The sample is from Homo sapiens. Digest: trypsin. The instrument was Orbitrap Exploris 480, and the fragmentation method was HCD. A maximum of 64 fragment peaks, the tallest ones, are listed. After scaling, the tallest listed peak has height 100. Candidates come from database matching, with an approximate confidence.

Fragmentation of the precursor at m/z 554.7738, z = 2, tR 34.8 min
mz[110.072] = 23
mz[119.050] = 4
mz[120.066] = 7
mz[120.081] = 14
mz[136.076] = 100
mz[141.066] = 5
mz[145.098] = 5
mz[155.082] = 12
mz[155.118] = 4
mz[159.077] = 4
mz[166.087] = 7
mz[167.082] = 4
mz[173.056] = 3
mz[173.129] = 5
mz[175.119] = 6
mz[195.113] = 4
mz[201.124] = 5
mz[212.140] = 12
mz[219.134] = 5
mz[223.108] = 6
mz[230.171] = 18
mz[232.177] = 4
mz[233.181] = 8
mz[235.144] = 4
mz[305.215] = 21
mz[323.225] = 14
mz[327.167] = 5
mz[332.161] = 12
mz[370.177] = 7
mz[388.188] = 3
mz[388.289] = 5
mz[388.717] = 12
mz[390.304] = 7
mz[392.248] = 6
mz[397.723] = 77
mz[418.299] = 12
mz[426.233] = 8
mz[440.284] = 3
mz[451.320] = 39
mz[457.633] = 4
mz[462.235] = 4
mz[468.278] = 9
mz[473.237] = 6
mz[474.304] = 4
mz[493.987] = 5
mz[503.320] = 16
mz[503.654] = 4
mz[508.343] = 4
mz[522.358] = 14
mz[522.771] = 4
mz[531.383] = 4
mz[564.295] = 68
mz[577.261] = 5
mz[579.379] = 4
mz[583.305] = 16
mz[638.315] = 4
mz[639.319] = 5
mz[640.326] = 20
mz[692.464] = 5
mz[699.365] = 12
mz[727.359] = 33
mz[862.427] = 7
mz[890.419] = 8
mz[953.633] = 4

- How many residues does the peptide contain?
  Its length is 7 residues.

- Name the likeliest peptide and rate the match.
  (tmtpro)-SGDYYVT
Assignment confidence: 95%

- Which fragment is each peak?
  y1 120.066
imm Y 136.076
y2-H2O 201.124
y2 219.134
whole tag 305.215
b1 392.248
b3 564.295
a4 699.365
b4 727.359
a5 862.427
b5 890.419

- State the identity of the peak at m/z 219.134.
  The ion at m/z 219.134 is y2, corresponding to the last 2 residues (VT), charge 1+.